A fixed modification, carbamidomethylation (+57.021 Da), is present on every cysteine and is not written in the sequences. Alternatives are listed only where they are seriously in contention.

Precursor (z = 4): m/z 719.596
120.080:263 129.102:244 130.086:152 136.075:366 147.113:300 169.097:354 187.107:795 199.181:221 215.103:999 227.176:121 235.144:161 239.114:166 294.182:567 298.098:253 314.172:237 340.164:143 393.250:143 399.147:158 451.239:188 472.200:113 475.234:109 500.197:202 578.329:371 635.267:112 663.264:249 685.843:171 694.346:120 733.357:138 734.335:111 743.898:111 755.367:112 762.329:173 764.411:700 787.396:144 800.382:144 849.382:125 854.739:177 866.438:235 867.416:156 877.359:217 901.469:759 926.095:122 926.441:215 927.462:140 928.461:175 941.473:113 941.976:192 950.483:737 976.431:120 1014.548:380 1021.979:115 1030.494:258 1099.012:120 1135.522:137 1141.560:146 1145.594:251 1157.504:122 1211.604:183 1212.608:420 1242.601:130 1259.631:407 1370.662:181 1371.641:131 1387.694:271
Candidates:
  VDVYTTHCPAGTSVQNMLHWGQVFK - high
PTMs: only the fixed ones
Formula: C128H191N35O37S2
Calculated mass: 2874.3582 Da
Bond coverage: 20 of 24
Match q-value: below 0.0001
Source protein: Lysosomal acid lipase/cholesteryl ester hydrolase (Lipa, Q9Z0M5)
Species: Mus musculus
Precursor neutral mass: 2874.355 Da
Order not shown by the fragments: P9-A10, G11-T12, G21-Q22
Fragment ions: 120.08 immonium F, 129.10 y1-H2O, 130.09 y1-NH3, 136.08 immonium Y, 147.11 y1, 169.10 int(PA), 187.11 a2, 215.10 b2, 239.11 int(TH), 294.18 y2, 298.10 int(HC), 314.17 b3, 340.16 int(TTH), 393.25 y3, 399.15 int(THC), 451.24 y7 2+, 578.33 y5, 685.84 y11-NH3 2+, 694.35 y11 2+, 743.90 y12 2+, 764.41 y6, 787.40 y13 2+, 800.38 y21 3+, 854.74 y22 3+, 866.44 y15 2+, 901.47 y7, 926.10 y24 3+, 941.47 y17-H2O 2+, 941.98 y17-NH3 2+, 950.48 y17 2+, 976.43 b8, 1014.55 y8, 1021.98 y18-NH3 2+, 1030.49 y18 2+, 1099.01 y19 2+, 1145.59 y9, 1242.60 y10-NH3, 1259.63 y10, 1370.66 y11-NH3, 1387.69 y11

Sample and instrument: Organism: Mus musculus. FASP digestion with trypsin, immunoaffinity enrichment of carbamyl-lysine peptides with a pan-anti-carbamyl lysine antibody, desalting; nanoLC C18 reversed-phase on an Orbitrap Fusion Lumos, data-dependent acquisition with HCD fragmentation. Protease used: trypsin. Acquisition: HCD on Orbitrap Fusion Lumos.